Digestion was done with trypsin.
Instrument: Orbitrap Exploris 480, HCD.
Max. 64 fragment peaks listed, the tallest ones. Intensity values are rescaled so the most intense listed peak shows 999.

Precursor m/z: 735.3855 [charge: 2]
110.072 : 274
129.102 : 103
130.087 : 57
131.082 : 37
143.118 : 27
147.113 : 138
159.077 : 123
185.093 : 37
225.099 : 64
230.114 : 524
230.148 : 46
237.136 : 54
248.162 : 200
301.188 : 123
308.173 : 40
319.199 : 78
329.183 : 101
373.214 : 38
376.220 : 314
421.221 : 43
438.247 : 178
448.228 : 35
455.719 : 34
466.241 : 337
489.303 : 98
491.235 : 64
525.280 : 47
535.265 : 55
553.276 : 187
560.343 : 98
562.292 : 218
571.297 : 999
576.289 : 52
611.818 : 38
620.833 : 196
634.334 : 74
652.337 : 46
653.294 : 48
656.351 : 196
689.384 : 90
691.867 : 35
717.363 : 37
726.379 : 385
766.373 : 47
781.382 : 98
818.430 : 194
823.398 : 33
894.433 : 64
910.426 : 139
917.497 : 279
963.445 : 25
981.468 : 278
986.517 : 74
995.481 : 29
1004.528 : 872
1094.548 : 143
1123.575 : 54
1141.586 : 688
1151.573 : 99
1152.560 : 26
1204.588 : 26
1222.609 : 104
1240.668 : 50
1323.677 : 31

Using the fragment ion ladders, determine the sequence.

A neutral mass of 1468.756 Da follows from the precursor at m/z 735.3855 with charge 2+.

From the C-terminus, the y series, with water plus one proton (19.018) as its origin:
y1 147.113: +128.095 = K
y2 248.162: +101.049 = T
y3 319.199: +71.037 = A
y4 376.220: +57.021 = G
y5 489.303: +113.083 = L/I
y6 560.343: +71.040 = A
y7 689.384: +129.041 = E
y8 818.430: +129.046 = E
y9 917.497: +99.067 = V
y10 1004.528: +87.031 = S
y11 1141.586: +137.058 = H
y12 1240.668: +99.082 = V
Final y -> MH+: 229.10 = a gap that may be Q + T (this step gives no order)

b ladder, starting at 1.007 for a proton, read from the N-terminus:
b2 159.077: +158.070 = a gap that may be A + S, or G + T (this step gives no order)
b3 230.114: +71.037 = A
b4 329.183: +99.069 = V
b5 466.241: +137.058 = H
b6 553.276: +87.035 = S
b7 652.337: +99.061 = V
b8 781.382: +129.045 = E
b9 910.426: +129.044 = E
b10 981.468: +71.042 = A
b11 1094.548: +113.080 = L/I
b12 1151.573: +57.025 = G
b13 1222.609: +71.036 = A
Delta mass, final b ion to full peptide (MH+ minus water): 229.14 = a gap that may be K + T (this step gives no order)

Putting the steps together: [158.070 Da]AVHSVEEALGATK. This is not a full sequence. L is written for L/I.

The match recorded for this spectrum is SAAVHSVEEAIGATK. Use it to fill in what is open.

- SA: calculated 158.069, observed 158.070
Its calculated mass is 1468.752 Da, and the precursor gives 1468.756.

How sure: secure
Fragment annotation:
imm. H	110.072
y1-H2O	129.102
y1-NH3	130.087
a2	131.082
y1	147.113
b2	159.077
int(HS)	225.099
b3	230.114
y2-H2O	230.148
int(VH)	237.136
y2	248.162
y3-H2O	301.188
int(AVH)	308.173
y3	319.199
b4	329.183
y4	376.220
a5	438.247
b5-H2O	448.228
b9 2+	455.719
b5	466.241
y5	489.303
b10 2+	491.235
a6	525.280
b6-H2O	535.265
b6	553.276
y6	560.343
y11-H2O 2+	562.292
y11 2+	571.297
b12 2+	576.289
y12 2+	620.833
b7-H2O	634.334
b7	652.337
y13 2+	656.351
y7	689.384
y14 2+	691.867
prec-H2O 2+	726.379
b8	781.382
y8	818.430
b9	910.426
y9	917.497
b10-H2O	963.445
b10	981.468
y10-H2O	986.517
y10	1004.528
b11	1094.548
y11-H2O	1123.575
y11	1141.586
b12	1151.573
b13-H2O	1204.588
b13	1222.609
y12	1240.668